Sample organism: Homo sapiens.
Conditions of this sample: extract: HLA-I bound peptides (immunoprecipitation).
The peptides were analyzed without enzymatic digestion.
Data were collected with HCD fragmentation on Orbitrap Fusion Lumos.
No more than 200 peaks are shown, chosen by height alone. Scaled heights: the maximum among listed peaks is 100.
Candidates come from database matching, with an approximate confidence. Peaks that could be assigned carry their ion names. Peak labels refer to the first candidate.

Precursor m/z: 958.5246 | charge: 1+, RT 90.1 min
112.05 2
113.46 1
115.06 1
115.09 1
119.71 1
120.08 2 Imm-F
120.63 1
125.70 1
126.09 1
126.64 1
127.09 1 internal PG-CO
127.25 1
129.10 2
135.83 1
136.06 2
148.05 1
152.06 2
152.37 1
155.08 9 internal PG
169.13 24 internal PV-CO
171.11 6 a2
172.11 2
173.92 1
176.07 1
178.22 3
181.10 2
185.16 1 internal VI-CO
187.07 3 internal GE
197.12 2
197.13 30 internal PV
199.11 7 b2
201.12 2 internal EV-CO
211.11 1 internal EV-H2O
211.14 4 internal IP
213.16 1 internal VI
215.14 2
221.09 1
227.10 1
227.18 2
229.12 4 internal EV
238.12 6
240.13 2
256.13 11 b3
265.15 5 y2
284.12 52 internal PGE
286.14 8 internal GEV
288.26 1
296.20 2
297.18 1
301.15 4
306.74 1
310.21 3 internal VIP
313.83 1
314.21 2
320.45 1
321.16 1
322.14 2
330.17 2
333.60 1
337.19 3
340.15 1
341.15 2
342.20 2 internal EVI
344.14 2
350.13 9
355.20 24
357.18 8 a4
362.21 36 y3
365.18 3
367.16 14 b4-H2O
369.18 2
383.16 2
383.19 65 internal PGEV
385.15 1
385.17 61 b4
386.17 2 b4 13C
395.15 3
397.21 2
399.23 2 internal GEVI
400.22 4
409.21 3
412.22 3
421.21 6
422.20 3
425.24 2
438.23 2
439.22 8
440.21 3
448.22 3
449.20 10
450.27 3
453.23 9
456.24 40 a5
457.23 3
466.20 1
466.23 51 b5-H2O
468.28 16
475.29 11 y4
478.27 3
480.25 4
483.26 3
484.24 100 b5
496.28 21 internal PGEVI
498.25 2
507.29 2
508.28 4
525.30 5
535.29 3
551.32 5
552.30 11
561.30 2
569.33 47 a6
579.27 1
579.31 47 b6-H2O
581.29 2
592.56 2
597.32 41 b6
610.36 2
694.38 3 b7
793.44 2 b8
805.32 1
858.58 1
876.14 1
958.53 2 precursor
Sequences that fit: {"TPGEVIPVF": "very strong, 99%"}
Elemental formula: C46H71N9O13 | Monoisotopic mass: 957.5171 Da | Intensity explained: 74% | Protein: Arrestin domain-containing protein 2 (ARRDC2, Q8TBH0) | Position in protein: 196-204 | Species: Homo sapiens | Stretches of unproven order: T1-P2